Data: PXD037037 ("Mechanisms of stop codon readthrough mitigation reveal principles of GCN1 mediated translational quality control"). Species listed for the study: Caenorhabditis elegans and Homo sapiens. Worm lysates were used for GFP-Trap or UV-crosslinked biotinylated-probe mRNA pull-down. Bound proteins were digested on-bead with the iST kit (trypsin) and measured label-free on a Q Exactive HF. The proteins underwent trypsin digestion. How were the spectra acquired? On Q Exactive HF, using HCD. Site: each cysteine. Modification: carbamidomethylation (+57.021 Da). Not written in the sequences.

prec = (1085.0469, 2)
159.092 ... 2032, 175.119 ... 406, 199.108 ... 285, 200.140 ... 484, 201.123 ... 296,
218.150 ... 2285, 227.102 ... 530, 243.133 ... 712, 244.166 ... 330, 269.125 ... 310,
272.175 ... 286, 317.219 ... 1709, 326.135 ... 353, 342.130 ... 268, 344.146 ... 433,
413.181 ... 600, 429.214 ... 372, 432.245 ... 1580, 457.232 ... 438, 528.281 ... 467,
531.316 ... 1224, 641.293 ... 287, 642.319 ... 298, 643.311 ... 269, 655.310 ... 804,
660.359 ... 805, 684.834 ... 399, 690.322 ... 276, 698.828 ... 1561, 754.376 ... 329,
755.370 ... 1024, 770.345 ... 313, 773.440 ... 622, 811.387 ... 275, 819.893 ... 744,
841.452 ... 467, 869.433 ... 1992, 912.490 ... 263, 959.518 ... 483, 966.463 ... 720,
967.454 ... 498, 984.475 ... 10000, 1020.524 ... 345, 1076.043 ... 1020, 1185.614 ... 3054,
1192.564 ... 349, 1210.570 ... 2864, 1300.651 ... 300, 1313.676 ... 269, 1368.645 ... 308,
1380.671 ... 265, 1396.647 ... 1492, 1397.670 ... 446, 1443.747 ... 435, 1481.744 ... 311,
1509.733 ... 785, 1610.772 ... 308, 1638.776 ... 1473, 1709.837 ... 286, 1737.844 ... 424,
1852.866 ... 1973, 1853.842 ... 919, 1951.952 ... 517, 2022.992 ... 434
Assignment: ERLENNIDPEWLEVDVAK, probability 0.99
Modified residues: none; Chemical formula: C95H149N25O33; Mass error: +2.0 ppm; Explained intensity: 85%; Protein match: K Homology domain-containing protein (CELE_E02D9.1, Q8MXD9); Species: Caenorhabditis elegans; Precursor neutral mass: 2168.079 Da; Order not shown by the fragments: R2-E4, N6-I7, P9-E10
Fragment annotation:
159.092 ... 2032 imm(W), 175.119 ... 406 unassigned, 199.108 ... 285 internal PE-CO, 200.140 ... 484 y2-H2O, 201.123 ... 296 y2-NH3,
218.150 ... 2285 y2, 227.102 ... 530 internal PE, 243.133 ... 712 internal LE, 244.166 ... 330 unassigned, 269.125 ... 310 b2-NH3,
272.175 ... 286 unassigned, 317.219 ... 1709 y3, 326.135 ... 353 internal EVD-H2O, 342.130 ... 268 internal DPE, 344.146 ... 433 internal EVD,
413.181 ... 600 internal PEW, 429.214 ... 372 internal EWL, 432.245 ... 1580 y4, 457.232 ... 438 internal LEVD, 528.281 ... 467 b4,
531.316 ... 1224 y5, 641.293 ... 287 unassigned, 642.319 ... 298 b5, 643.311 ... 269 unassigned, 655.310 ... 804 internal PEWLE,
660.359 ... 805 y6, 684.834 ... 399 unassigned, 690.322 ... 276 b11-NH3++, 698.828 ... 1561 b11++, 754.376 ... 329 internal PEWLEV,
755.370 ... 1024 b12++, 770.345 ... 313 unassigned, 773.440 ... 622 y7, 811.387 ... 275 unassigned, 819.893 ... 744 b13++,
841.452 ... 467 unassigned, 869.433 ... 1992 unassigned, 912.490 ... 263 unassigned, 959.518 ... 483 y8, 966.463 ... 720 b8-H2O,
967.454 ... 498 b8-NH3, 984.475 ... 10000 b8, 1020.524 ... 345 y17++, 1076.043 ... 1020 prec-H2O++, 1185.614 ... 3054 y10,
1192.564 ... 349 b10-H2O, 1210.570 ... 2864 b10, 1300.651 ... 300 y11, 1313.676 ... 269 unassigned, 1368.645 ... 308 unassigned,
1380.671 ... 265 unassigned, 1396.647 ... 1492 b11, 1397.670 ... 446 unassigned, 1443.747 ... 435 unassigned, 1481.744 ... 311 a12,
1509.733 ... 785 b12, 1610.772 ... 308 a13, 1638.776 ... 1473 b13, 1709.837 ... 286 unassigned, 1737.844 ... 424 b14,
1852.866 ... 1973 b15, 1853.842 ... 919 unassigned, 1951.952 ... 517 b16, 2022.992 ... 434 b17